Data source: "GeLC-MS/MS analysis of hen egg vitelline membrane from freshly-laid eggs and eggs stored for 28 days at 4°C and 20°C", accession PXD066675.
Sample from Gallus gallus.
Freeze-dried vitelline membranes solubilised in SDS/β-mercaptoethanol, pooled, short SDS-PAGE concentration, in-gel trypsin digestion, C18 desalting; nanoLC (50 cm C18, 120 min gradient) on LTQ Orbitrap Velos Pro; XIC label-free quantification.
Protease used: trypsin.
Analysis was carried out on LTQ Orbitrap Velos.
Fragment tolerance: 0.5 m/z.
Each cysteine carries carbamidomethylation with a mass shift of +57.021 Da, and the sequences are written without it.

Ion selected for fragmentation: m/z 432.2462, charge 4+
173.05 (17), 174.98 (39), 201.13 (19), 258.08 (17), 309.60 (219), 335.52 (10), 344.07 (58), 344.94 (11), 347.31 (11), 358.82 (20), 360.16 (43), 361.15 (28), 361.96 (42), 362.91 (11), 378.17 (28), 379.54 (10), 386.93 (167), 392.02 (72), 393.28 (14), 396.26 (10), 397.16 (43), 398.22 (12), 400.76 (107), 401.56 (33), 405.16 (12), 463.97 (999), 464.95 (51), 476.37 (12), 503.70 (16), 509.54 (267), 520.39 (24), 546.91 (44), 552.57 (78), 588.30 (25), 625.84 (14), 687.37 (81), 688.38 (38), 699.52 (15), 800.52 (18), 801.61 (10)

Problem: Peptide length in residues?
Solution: The peptide is 15 residues long.

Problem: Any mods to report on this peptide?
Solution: No modifications to list.

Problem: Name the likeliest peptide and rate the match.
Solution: AEKFPNIPLKDLGQR (high)

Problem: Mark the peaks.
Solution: 463.97 [y8 2+]; 509.54 [y13 3+]; 309.60 [y8 3+]; 400.76 [b7 2+]; 687.37 [b6]; 360.16 [y3]; 174.98 [y1]; 688.38 [b6 isotope]; 588.30 [y5]; 520.39 [y9 2+]